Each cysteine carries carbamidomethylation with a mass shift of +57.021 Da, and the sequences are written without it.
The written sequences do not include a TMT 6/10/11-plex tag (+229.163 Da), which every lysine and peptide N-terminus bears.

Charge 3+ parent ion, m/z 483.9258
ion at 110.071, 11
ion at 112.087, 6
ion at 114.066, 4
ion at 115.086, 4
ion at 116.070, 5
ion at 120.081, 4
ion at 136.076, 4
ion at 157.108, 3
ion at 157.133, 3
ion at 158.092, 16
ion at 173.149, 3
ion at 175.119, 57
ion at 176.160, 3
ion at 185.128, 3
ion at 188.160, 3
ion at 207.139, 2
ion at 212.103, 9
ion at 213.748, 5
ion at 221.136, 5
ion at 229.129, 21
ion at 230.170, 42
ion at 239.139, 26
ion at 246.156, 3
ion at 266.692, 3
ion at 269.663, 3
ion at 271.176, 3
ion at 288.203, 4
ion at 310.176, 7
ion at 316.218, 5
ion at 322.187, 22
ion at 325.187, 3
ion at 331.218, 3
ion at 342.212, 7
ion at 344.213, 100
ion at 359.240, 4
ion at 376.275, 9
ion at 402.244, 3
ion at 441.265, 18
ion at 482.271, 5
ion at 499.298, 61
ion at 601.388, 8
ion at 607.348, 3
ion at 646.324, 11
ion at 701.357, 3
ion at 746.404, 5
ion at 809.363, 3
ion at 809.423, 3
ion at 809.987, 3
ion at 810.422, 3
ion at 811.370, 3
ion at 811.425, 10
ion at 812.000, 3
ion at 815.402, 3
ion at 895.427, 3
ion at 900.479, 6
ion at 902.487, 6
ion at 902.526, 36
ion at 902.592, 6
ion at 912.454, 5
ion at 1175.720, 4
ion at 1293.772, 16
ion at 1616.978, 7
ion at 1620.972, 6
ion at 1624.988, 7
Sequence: NPPPNSDPNLR (confidence 99%)
PTMs: only the fixed ones
Calculated mass: 1448.7575 Da
Explained intensity: 53%
Bonds covered: 9 of 10
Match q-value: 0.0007
Source protein: Far upstream element-binding protein 3 (FUBP3, Q96I24)
Neutral mass: 1448.756 Da
Residues whose order the peaks leave open: S6-D7
Fragment annotation:
ion at 110.071, 11 <unknown>
ion at 112.087, 6 <Imm-R-NH3>
ion at 114.066, 4 <unknown>
ion at 115.086, 4 <unknown>
ion at 116.070, 5 <unknown>
ion at 120.081, 4 <unknown>
ion at 136.076, 4 <unknown>
ion at 157.108, 3 <y1-H2O>
ion at 157.133, 3 <unknown>
ion at 158.092, 16 <y1-NH3>
ion at 173.149, 3 <unknown>
ion at 175.119, 57 <y1>
ion at 176.160, 3 <unknown>
ion at 185.128, 3 <unknown>
ion at 188.160, 3 <unknown>
ion at 207.139, 2 <unknown>
ion at 212.103, 9 <PN internal>
ion at 213.748, 5 <unknown>
ion at 221.136, 5 <unknown>
ion at 229.129, 21 <unknown>
ion at 230.170, 42 <cleaved tag>
ion at 239.139, 26 <unknown>
ion at 246.156, 3 <unknown>
ion at 266.692, 3 <unknown>
ion at 269.663, 3 <unknown>
ion at 271.176, 3 <y2-NH3>
ion at 288.203, 4 <y2>
ion at 310.176, 7 <unknown>
ion at 316.218, 5 <a1>
ion at 322.187, 22 <unknown>
ion at 325.187, 3 <PNL internal>
ion at 331.218, 3 <unknown>
ion at 342.212, 7 <unknown>
ion at 344.213, 100 <b1>
ion at 359.240, 4 <unknown>
ion at 376.275, 9 <unknown>
ion at 402.244, 3 <y3>
ion at 441.265, 18 <b2>
ion at 482.271, 5 <y4-NH3>
ion at 499.298, 61 <y4>
ion at 601.388, 8 <unknown>
ion at 607.348, 3 <unknown>
ion at 646.324, 11 <unknown>
ion at 701.357, 3 <y6>
ion at 746.404, 5 <unknown>
ion at 809.363, 3 <unknown>
ion at 809.423, 3 <unknown>
ion at 809.987, 3 <unknown>
ion at 810.422, 3 <unknown>
ion at 811.370, 3 <unknown>
ion at 811.425, 10 <unknown>
ion at 812.000, 3 <unknown>
ion at 815.402, 3 <y7>
ion at 895.427, 3 <y8-NH3>
ion at 900.479, 6 <unknown>
ion at 902.487, 6 <unknown>
ion at 902.526, 36 <unknown>
ion at 902.592, 6 <unknown>
ion at 912.454, 5 <y8>
ion at 1175.720, 4 <unknown>
ion at 1293.772, 16 <unknown>
ion at 1616.978, 7 <unknown>
ion at 1620.972, 6 <unknown>
ion at 1624.988, 7 <unknown>

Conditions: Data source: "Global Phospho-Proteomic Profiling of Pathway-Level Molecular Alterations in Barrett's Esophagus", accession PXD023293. The sample was taken from Homo sapiens. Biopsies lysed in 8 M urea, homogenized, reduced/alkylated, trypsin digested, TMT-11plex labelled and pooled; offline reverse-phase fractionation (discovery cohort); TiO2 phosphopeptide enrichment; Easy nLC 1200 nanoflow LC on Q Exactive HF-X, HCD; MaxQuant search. The sample: material: esophageal biopsy; multiplexed: Barrett's esophagus, paired adjacent normal and non-Barrett's control biopsies. Digestion was done with trypsin. Acquisition was done on Q Exactive HF-X. Charge deconvolution was applied to those fragments whose charge was readable.